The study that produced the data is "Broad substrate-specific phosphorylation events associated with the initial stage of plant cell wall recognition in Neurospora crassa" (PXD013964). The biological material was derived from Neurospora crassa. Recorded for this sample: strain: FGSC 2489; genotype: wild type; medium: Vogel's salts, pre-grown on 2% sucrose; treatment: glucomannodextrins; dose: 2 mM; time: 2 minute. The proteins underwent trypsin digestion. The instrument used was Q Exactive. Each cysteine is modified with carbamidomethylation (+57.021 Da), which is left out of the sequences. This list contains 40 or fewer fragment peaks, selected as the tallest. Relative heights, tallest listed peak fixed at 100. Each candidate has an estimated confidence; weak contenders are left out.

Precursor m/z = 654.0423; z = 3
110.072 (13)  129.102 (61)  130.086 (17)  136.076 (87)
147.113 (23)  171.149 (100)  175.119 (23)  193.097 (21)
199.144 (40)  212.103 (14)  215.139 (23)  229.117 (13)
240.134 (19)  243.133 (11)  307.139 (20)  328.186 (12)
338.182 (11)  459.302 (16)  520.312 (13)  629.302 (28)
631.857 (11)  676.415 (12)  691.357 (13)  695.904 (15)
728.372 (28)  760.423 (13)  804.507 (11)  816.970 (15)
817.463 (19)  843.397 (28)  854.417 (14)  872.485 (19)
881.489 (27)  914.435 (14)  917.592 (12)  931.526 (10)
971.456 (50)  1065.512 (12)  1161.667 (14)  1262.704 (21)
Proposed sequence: VVELEKTEDIKRPYLK [secure]
Modified residues: none
Theoretical neutral mass: 1959.1041 Da
Precursor mass error: +0.5 ppm
Explained intensity: 63%
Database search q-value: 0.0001
Protein: 60S ribosomal protein L20 (NCU08389, V5IQT8)
Fragment matches: 147.113: y1 +K, 520.312: y4 +PYL, 676.415: y5 +R, 804.507: y6 +K, 917.592: y7 +I, 459.302: y7^2, 1161.667: y9 +ED, 1262.704: y10 +T, 631.857: y10^2, 695.904: y11^2 +K, 760.423: y12^2 +E, 816.970: y13^2 +L, 881.489: y14^2 +E, 199.144: b2 +VV, 328.186: b3 +E, 129.102: y1-H2O, 130.086: y1-NH3, 872.485: y14-H2O^2, 171.149: a2, 215.139: internal EL-CO, 229.117: internal VE, 243.133: internal EL, 136.076: immonium Y